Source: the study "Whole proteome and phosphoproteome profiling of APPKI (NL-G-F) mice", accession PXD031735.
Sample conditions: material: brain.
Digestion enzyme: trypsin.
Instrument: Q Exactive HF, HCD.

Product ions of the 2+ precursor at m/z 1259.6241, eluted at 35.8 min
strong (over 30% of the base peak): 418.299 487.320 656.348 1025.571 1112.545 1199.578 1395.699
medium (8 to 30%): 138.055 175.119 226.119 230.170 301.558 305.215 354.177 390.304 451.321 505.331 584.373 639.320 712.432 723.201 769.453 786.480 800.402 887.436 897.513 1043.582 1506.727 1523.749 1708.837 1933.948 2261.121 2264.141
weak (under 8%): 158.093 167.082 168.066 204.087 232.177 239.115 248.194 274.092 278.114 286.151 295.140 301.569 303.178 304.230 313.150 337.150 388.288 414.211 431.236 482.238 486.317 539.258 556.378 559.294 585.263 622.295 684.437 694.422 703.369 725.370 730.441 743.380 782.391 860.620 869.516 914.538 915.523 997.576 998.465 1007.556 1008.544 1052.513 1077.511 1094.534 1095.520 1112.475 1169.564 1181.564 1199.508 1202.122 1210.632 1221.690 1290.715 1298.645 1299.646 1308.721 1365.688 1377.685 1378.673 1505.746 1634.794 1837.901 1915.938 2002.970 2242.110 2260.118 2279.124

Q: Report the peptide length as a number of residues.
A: 20 amino acid residues.

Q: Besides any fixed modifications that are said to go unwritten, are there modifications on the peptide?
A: Yes, it carries a TMTpro tag on the N-terminus and phosphorylation on S2.

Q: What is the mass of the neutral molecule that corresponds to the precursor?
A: Neutral mass = 2 × (m/z − 1.00728) = 2517.234 Da.

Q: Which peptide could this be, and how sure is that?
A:
#1 [TMTpro]-LS[Phospho]PQGQQPVSPQSGSPQQQR (prob. 99%)

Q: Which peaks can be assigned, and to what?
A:
mz,ion
158.093,y1-17
175.119,y1
226.119,PQ internal
286.151,y2-17
295.140,SPQ-18 internal
303.178,y2
305.215,intact tag
313.150,SPQ internal
354.177,QQP internal
390.304,a1
414.211,y3-17
418.299,b1
431.236,y3
482.238,PQQQ internal
487.320,b2-98
539.258,PQGQQ internal
559.294,y4
584.373,b3-98
639.320,y5-17
656.348,y5
712.432,b4-98
725.370,y6-18
743.380,y6
769.453,b5-98
782.391,y7-18
800.402,y7
887.436,y8
897.513,b6-98
998.465,y9-17
1025.571,b7-98
1094.534,y10-18
1095.520,y10-17
1112.545,y10
1181.564,y11-18
1199.578,y11
1210.632,precursor-98(2+)
1221.690,b9-98
1298.645,y12
1299.646,y12 13C
1308.721,b10-98
1377.685,y13-18
1378.673,y13-17
1395.699,y13
1505.746,y14-18
1506.727,y14-17
1523.749,y14
1634.794,y15-17
1708.837,y16
1915.938,y18-18
1933.948,y18
2002.970,y19-98

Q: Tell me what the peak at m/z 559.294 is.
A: m/z 559.294 represents y4, namely the last 4 residues (QQQR), charge 1+.

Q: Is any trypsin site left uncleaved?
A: Count: 0.

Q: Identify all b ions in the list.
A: b1.

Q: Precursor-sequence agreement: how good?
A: The deviation from the calculated m/z of 1259.6222 is +1.5 ppm.